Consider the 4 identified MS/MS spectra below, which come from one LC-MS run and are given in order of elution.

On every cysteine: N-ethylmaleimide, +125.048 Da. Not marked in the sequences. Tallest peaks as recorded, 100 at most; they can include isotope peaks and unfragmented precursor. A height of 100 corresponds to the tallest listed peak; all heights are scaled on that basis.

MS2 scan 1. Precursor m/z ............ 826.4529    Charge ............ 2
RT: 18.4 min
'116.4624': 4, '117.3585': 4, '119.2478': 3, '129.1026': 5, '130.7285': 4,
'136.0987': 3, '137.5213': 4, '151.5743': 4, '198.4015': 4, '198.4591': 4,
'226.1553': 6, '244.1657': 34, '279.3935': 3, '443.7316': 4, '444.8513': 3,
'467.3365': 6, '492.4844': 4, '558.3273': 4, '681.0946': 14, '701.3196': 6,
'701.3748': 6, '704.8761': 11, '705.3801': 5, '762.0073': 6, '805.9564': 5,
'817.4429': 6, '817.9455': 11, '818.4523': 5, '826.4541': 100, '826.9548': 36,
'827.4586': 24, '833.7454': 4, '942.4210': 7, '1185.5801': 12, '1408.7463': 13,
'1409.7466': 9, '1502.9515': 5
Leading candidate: KPLKPAASEGDAKDPK, probability 0.90
Labelled peaks:
ion	m/z
parent++	826.4541
parent++ 13C	826.9548
y2	244.1657
parent++ 13C2	827.4586
b14	1408.7463
y12	1185.5801
b14++	704.8761
parent-NH3++	817.9455
b14 13C	1409.7466
b2	226.1553
parent-H2O++	817.4429
b4	467.3365
y1-H2O	129.1026
b14++ 13C	705.3801
parent-NH3++ 13C	818.4523
y5	558.3273

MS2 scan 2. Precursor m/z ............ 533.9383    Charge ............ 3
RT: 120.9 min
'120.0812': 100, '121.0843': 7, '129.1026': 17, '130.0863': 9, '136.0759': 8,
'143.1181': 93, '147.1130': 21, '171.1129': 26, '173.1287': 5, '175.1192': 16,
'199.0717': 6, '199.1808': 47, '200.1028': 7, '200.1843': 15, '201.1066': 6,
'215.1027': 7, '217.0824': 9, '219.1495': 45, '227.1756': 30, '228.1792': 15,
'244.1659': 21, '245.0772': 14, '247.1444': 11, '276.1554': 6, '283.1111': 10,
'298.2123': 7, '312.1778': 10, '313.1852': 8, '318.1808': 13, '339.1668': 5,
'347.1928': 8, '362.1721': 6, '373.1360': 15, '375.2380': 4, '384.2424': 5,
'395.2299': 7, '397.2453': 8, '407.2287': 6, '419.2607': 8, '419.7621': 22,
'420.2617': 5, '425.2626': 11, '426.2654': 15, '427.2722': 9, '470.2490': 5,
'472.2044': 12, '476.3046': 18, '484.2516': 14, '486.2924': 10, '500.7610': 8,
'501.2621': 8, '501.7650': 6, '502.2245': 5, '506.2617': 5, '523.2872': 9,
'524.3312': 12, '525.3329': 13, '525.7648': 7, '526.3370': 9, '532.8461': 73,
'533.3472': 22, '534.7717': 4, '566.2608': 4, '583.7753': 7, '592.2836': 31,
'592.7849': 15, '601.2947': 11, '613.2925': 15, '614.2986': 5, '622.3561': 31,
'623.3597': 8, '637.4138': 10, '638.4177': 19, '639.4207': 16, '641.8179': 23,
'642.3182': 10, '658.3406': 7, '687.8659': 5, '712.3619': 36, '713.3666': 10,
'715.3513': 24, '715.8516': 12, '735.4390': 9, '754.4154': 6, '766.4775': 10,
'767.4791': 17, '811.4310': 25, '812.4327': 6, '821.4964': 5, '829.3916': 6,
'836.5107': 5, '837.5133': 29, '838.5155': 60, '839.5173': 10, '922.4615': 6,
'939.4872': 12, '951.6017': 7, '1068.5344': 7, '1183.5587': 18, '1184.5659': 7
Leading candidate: GLFVDEQVVEHAEK, probability 0.99
Labelled peaks:
ion	m/z
imm. F	120.0812
a2	143.1181
y6	712.3619
y10++	592.2836
b2	171.1129
y7	811.4310
y12++	715.3513
y11++	641.8179
y1	147.1130
y10	1183.5587
y1-H2O	129.1026
int(DEQ)	373.1360
y10++ 13C	592.7849
y5	613.2925
y4	484.2516
b3	318.1808
y8	939.4872
int(VDEQ)	472.2044
y12++ 13C	715.8516
y6 13C	713.3666
y11++ 13C	642.3182
y1-NH3	130.0863
y3	347.1928
y9-H2O++	525.7648
y10-NH3++	583.7753
y10 13C	1184.5659
imm. F 13C	121.0843
y9	1068.5344
y2	276.1554
y7 13C	812.4327
int(FVD)	362.1721
y8-NH3	922.4615
y8++	470.2490
y5 13C	614.2986

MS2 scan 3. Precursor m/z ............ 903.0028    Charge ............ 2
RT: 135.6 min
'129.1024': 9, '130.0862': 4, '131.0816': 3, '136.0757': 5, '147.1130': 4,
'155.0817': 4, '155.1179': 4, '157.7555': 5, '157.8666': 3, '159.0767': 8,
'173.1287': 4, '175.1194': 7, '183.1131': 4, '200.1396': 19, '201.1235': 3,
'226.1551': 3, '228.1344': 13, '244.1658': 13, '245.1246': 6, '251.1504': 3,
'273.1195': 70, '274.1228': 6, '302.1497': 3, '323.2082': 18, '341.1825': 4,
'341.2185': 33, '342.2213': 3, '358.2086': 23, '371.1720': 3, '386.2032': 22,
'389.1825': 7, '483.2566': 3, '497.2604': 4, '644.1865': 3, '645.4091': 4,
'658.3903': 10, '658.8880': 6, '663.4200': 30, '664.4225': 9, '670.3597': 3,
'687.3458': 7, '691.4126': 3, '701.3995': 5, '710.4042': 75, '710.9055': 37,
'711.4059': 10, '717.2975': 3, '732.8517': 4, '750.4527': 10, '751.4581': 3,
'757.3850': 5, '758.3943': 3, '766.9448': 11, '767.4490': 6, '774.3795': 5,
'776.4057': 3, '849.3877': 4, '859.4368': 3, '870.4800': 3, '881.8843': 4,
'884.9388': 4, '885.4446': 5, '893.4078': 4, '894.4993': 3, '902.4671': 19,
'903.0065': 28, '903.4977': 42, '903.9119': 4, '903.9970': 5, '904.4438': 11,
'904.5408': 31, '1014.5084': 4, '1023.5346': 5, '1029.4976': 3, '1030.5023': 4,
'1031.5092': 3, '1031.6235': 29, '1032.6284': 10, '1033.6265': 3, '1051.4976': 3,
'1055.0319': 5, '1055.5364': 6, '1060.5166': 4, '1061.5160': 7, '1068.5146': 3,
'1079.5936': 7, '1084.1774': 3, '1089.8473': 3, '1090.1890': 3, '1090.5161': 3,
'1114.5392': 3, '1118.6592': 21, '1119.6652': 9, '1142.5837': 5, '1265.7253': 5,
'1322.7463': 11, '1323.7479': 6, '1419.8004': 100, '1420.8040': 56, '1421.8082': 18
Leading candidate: SANLPGFSPALSPPKPPK, probability 0.99
Labelled peaks:
ion	m/z
y14	1419.8004
y14++	710.4042
b3	273.1195
y14 13C	1420.8040
y14++ 13C	710.9055
y3	341.2185
y6	663.4200
y10	1031.6235
parent++	903.0065
a4	358.2086
b4	386.2032
y11	1118.6592
int(NL-CO)	200.1396
y14 13C2	1421.8082
y3-H2O	323.2082
y2	244.1658
int(NL)	228.1344
y13	1322.7463
y15++	766.9448
y10 13C	1032.6284
y7	750.4527
y14++ 13C2	711.4059
y1-H2O	129.1024
y11 13C	1119.6652
y6 13C	664.4225
b2	159.0767
b7	687.3458
int(PGFS)	389.1825
y13 13C	1323.7479
a3	245.1246
b3 13C	274.1228
y15++ 13C	767.4490
y12	1265.7253
b8	774.3795
b12	1142.5837
y14-H2O++	701.3995
int(LS-H2O)	183.1131
int(LS-CO)	173.1287
y1	147.1130
y1-NH3	130.0862
int(PG)	155.0817
a2	131.0816
y7 13C	751.4581
int(LS)	201.1235
y3 13C	342.2213
y2-H2O	226.1551
y10 13C2	1033.6265
int(PGF)	302.1497
b5	483.2566

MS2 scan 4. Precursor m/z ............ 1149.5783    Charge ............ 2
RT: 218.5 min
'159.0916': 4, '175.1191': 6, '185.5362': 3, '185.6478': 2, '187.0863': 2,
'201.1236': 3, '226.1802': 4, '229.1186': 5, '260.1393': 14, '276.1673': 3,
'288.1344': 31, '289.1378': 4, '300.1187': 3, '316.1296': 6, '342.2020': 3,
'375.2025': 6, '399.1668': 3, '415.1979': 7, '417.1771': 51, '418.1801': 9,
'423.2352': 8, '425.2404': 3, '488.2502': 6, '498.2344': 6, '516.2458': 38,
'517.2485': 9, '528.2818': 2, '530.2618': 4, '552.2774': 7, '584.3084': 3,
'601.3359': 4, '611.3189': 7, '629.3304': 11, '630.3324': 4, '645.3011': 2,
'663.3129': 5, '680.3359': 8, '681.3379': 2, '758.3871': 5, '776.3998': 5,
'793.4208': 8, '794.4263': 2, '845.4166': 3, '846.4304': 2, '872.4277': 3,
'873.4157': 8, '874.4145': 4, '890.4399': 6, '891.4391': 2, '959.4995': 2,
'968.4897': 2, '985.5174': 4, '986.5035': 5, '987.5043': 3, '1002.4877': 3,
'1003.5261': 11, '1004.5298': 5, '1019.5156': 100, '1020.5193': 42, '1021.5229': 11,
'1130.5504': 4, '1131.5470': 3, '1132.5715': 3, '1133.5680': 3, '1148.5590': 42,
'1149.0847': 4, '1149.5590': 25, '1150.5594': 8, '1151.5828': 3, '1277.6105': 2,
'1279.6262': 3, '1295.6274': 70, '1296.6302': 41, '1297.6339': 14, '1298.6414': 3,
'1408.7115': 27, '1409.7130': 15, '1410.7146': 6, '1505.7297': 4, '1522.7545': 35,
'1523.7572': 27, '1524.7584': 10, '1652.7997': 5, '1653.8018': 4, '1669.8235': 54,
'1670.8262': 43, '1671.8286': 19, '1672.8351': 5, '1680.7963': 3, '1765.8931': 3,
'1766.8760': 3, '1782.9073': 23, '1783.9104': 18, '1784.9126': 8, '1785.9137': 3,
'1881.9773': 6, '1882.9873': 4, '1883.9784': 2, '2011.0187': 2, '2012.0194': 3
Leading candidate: TWEVIFNLFEPELQEFTR, probability 0.99
Labelled peaks:
ion	m/z
y8	1019.5156
y10	1295.6274
y13	1669.8235
b3	417.1771
y13 13C	1670.8262
y8 13C	1020.5193
y10 13C	1296.6302
b4	516.2458
y12	1522.7545
b2	288.1344
y11	1408.7115
y12 13C	1523.7572
y14	1782.9073
y13 13C2	1671.8286
y14 13C	1783.9104
y11 13C	1409.7130
a2	260.1393
y10 13C2	1297.6339
y8 13C2	1021.5229
b8	1003.5261
b5	629.3304
y12 13C2	1524.7584
b4 13C	517.2485
b3 13C	418.1801
y6	793.4208
y3	423.2352
b7-NH3	873.4157
y14 13C2	1784.9126
y5	680.3359
b5-H2O	611.3189
int(WEV)	415.1979
y4	552.2774
b4-H2O	498.2344
y1	175.1191
y15	1881.9773
int(WE)	316.1296
a4	488.2502
y11 13C2	1410.7146
int(IFN)	375.2025
b7	890.4399
b6-H2O	758.3871
y13-NH3	1652.7997
b6	776.3998
b8-NH3	986.5035
b8 13C	1004.5298
y5-NH3	663.3129
y13 13C3	1672.8351
int(EV)	229.1186
y9-H2O	1130.5504
y15 13C	1882.9873
a5	601.3359
imm. W	159.0916
b12	1505.7297
b7-NH3 13C	874.4145
b8-H2O	985.5174
y13-NH3 13C	1653.8018
b2 13C	289.1378
b5 13C	630.3324
b9-NH3	1133.5680
int(EVI)	342.2020
int(EV-CO)	201.1236
y2	276.1673
b8-NH3 13C	987.5043
y8-NH3	1002.4877
y10 13C3	1298.6414
b10	1279.6262
y14 13C3	1785.9137
y16 13C	2012.0194
b7-H2O	872.4277
y9-H2O 13C	1131.5470
b3-H2O	399.1668
y14-NH3	1765.8931
y6 13C	794.4263
y16	2011.0187
y15 13C2	1883.9784
y5 13C	681.3379
y10-H2O	1277.6105
int(WEVI)	528.2818
b7 13C	891.4391

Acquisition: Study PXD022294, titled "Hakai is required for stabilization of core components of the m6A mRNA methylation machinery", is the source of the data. Species of origin: Drosophila melanogaster. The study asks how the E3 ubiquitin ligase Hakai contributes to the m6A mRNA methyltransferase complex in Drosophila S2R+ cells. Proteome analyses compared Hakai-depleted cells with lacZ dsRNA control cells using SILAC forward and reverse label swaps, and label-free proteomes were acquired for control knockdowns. S2R+ cells depleted by dsRNA over 6 days, MG132 for 6 h before RIPA lysis; SILAC heavy/light lysates mixed 1:1, in-gel trypsin digestion, C18 StageTips; LC-MS/MS on Q Exactive Plus, MaxQuant quantification. Sample conditions: strain: S2R+; material: cells; genotype: control knockdown (lacZ dsRNA). The protease here was trypsin. Data were collected with HCD fragmentation on Q Exactive Plus.